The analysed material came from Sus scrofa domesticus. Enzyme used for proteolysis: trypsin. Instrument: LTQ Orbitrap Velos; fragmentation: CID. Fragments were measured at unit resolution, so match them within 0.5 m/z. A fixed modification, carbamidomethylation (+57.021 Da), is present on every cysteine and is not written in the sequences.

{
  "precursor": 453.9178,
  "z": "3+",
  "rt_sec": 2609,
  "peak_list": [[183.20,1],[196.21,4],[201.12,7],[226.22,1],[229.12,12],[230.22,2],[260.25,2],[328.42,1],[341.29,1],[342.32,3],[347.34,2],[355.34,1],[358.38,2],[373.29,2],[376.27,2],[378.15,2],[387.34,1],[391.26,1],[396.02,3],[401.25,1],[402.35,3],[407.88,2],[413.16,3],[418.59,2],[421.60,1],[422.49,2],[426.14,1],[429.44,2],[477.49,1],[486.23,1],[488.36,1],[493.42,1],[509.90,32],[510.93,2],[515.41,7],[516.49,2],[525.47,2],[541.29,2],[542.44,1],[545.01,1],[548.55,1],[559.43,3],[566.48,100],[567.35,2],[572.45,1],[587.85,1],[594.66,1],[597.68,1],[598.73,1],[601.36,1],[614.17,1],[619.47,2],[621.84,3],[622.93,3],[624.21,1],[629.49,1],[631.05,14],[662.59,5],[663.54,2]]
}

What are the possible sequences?
VEIFGVRPDTAR
Confidence in the match: 0.99
Alternatives: none

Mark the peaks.
229.12,b2
342.32,b3
407.88,y7++
509.90,y9++
559.43,y5
566.48,y10++
631.05,y11++